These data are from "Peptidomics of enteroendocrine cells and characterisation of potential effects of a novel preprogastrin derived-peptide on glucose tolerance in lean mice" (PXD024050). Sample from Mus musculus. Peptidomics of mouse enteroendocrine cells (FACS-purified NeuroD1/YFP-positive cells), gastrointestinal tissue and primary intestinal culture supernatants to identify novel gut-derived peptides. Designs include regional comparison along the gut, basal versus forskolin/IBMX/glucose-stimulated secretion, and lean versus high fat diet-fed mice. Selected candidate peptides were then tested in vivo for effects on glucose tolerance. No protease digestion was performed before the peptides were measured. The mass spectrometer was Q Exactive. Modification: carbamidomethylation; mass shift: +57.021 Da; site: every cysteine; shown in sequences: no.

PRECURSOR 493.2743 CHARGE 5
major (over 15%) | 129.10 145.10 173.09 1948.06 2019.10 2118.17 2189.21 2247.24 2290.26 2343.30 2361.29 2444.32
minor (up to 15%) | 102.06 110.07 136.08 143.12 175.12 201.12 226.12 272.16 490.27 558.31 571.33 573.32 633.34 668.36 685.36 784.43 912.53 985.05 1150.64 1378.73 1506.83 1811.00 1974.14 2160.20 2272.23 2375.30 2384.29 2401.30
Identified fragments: 571.33 (y5); 685.36 (y6 +N); 784.43 (y7 +V); 912.53 (y8 +K); 1811.00 (y16); 1948.06 (y17 +H); 2019.10 (y18 +A); 2118.17 (y19 +V); 2189.21 (y20 +A); 2290.26 (y21 +T); 2361.29 (y22 +A); 173.09 (b2 +TA); 2272.23 (y21-H2O); 2343.30 (y22-H2O); 145.10 (a2); 272.16 (internal TAV); 102.06 (immonium E); 110.07 (immonium H)
Interpretation: TATAVAHCKRGNGLIKVNGRPLE
P(correct): 0.99
Next best: -
Chemical formula: C104H180N36O31S
Calculated monoisotopic mass: 2461.3336 Da
Precursor error: +0.6 ppm
Backbone bonds with an ion: 11 of 22
Source protein: Small ribosomal subunit protein uS9 (Rps16, P14131)
Location: 18-40
Observed mass: 2461.335 Da